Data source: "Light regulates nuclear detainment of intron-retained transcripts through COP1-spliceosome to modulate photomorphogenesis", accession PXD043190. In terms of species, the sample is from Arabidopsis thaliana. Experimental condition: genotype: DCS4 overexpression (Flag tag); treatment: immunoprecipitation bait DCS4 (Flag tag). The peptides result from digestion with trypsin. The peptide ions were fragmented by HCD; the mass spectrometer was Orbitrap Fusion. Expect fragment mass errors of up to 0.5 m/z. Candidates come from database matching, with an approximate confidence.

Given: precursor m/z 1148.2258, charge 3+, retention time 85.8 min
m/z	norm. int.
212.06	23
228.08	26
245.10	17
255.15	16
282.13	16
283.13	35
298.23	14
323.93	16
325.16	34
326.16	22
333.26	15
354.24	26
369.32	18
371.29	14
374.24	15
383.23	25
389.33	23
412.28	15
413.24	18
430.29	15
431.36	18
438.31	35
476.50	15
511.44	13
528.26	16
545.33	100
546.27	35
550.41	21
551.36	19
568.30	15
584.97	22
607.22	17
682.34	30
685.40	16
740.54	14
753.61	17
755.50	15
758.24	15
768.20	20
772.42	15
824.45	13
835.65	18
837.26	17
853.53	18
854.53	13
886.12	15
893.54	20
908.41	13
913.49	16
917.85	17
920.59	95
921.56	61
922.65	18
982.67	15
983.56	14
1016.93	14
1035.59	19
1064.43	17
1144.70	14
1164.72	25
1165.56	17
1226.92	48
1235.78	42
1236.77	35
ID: GGGPLGEGLDPLYPGGAFDPLNLAEDPEAFSELK
ID confidence: strong, 90%
Modifications: none | Formula: C156H232N36O52 | Monoisotopic mass: 3441.6616 Da | Backbone bonds with an ion: 9 of 33 | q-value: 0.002 | Neutral mass: 3441.656 Da | Specificity: one end was not made by the enzyme | Residues the ladder does not order: G1-D10, P11-Y13, P14-D19, P20-L23, P27-F30, E32-K34
Matched peaks: 389.33 y3, 476.50 y4, 550.41 b7-H2O, 837.26 y15 2+, 853.53 b10, 886.12 b19 2+, 920.59 y8, 921.56 y8 iso1, 1035.59 y9, 1164.72 y10, 1165.56 y10 iso1, 1226.92 b13, 1235.78 y11, 1236.77 y11 iso1